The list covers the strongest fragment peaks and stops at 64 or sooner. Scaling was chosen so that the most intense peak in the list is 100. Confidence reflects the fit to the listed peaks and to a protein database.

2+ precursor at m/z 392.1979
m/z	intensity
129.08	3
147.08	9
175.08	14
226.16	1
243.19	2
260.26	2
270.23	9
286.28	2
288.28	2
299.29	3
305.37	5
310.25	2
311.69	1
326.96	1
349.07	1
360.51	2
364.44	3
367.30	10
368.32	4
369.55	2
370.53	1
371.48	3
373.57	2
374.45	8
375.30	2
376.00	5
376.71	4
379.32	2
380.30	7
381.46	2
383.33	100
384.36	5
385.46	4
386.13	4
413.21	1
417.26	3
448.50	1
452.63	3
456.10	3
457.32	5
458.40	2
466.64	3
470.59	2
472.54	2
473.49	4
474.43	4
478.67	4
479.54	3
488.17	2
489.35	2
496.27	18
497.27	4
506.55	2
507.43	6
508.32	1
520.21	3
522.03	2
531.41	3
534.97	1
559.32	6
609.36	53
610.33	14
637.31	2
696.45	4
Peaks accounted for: [(129.08, "y1-H2O"), (147.08, "y1 or a2"), (175.08, "b2"), (270.23, "b3-H2O"), (288.28, "b3"), (367.30, "y3"), (383.33, "parent-H2O(2+)"), (417.26, "b4"), (496.27, "y4"), (497.27, "y4 iso1"), (609.36, "y5"), (610.33, "y5 iso1"), (696.45, "y6")]
Proposed sequence: SSLEGYK (prob. 0.99)
Chemical formula: C34H54N8O13; Monoisotopic mass: 782.3810 Da; Precursor mass error: +0.3 ppm; Matched intensity: 62%; Cleavages seen: 4 of 6; Measured neutral mass: 782.381 Da

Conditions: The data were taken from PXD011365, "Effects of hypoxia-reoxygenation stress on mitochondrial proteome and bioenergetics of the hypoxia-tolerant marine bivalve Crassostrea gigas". Sample species: Magallana gigas. Sample conditions: material: gill mitochondria; extract: phosphoprotein-enriched mitochondrial proteins. For digestion, trypsin was used. The fragment scans are low resolution (about ±0.5 m/z).